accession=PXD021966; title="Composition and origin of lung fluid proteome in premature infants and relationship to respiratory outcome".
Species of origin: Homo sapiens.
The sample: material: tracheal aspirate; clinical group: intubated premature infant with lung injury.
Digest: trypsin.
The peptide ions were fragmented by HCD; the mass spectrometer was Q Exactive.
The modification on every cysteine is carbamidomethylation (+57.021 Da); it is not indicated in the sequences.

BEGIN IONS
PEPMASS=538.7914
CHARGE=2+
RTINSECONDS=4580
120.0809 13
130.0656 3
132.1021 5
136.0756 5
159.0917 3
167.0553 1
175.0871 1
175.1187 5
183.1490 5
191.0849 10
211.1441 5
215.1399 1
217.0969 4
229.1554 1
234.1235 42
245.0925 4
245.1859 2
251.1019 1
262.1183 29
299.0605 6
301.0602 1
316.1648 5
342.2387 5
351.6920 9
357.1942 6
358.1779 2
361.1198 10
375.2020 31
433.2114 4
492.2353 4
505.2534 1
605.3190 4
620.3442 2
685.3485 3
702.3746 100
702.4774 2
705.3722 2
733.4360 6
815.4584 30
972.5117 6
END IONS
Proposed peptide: NFLPLWMR
Confidence in the match: 0.99
Molecular formula: C52H77N13O10S
Calculated mass: 1075.5637 Da
Precursor error: +4.2 ppm
Cleavages seen: 5 of 7
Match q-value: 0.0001
Protein: Sodium-dependent phosphate transport protein 2B (SLC34A2, O95436)
Location: 591-598
Order taken from the database: N1-F2, W6-M7
Ions assigned: y1 at 175.1187, y3 at 492.2353, y4 at 605.3190, y5 at 702.3746, y5(2+) at 351.6920, y6 at 815.4584, b2 at 262.1183, b3 at 375.2020, y5-NH3 at 685.3485, b2-NH3 at 245.0925, b3-H2O at 357.1942, b3-NH3 at 358.1779, a2 at 234.1235, int. LP-CO at 183.1490, int. LP at 211.1441, imm(F) at 120.0809, imm(W) at 159.0917